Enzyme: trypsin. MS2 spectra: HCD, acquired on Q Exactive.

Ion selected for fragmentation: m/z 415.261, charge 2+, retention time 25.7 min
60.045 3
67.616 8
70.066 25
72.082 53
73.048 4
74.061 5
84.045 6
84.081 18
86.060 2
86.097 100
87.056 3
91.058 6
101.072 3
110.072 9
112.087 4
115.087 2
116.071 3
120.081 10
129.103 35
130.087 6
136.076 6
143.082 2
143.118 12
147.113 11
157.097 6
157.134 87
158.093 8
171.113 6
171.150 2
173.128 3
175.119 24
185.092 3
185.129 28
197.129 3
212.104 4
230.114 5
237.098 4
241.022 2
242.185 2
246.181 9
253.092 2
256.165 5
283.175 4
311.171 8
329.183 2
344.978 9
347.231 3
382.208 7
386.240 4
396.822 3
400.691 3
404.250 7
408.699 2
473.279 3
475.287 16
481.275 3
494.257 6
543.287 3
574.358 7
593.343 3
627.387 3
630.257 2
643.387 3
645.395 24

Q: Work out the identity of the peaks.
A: 72.082 [immonium V], 74.061 [immonium T], 84.081 [immonium K-NH3], 86.097 [immonium L/I], 129.103 [y1-H2O], 130.087 [y1-NH3], 143.118 [internal AV-CO], 147.113 [y1], 157.134 [a2], 171.113 [internal AV], 185.129 [b2], 212.104 [internal AGT-H2O], 230.114 [internal AGT], 246.181 [y2], 256.165 [b3], 329.183 [internal VAGT], 347.231 [y3], 386.240 [y4-H2O], 404.250 [y4], 475.287 [y5], 574.358 [y6], 627.387 [y7-H2O], 645.395 [y7]

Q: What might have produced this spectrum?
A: AIAVAGTVK (99%)

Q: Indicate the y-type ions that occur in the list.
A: y1, y2, y3, y4, y5, y6 and y7.

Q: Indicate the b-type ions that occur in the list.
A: b2 and b3.